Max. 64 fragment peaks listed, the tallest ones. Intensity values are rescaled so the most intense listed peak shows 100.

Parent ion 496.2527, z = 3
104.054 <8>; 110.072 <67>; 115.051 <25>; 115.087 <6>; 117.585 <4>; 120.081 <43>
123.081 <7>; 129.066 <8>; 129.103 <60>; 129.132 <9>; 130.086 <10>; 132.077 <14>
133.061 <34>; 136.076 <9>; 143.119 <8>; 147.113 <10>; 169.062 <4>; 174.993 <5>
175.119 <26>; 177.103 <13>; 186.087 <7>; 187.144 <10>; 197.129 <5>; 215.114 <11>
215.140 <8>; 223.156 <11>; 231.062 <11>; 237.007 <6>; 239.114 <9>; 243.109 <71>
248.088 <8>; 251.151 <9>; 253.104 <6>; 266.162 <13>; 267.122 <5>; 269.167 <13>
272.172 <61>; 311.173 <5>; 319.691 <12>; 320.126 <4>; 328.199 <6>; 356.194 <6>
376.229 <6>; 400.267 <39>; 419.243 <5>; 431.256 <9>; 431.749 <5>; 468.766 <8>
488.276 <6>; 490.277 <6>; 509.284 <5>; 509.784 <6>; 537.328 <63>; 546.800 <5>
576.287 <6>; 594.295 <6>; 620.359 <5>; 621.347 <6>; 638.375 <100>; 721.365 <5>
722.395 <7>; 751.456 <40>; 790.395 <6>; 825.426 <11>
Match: HLREANSKVGFDN, highly likely
PTMs: none | Monoisotopic mass: 1485.7324 Da | Cleavages seen: 4 of 12 | Precursor neutral mass: 1485.736 Da
Marked peaks: imm(H) at 110.07 | y1-H2O at 115.05 | imm(F) at 120.08 | y1 at 133.06 | a2 at 223.16 | y2-NH3 at 231.06 | y2 at 248.09 | b2 at 251.15 | internal-GFD at 320.13 | b9-H2O^2+ at 509.28 | b10^2+ at 546.80 | b7-H2O at 790.40

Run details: Taxonomy: Nitrospira moscoviensis. The sample: strain: M-1; genome: NZ_CP011801.1; material: cells; medium: NOB mineral salts medium with nitrite; setting: membrane bioreactor, steady state; extract: membrane protein fraction (DDM solubilised). Proteolytic enzyme: trypsin. Recorded on Q Exactive.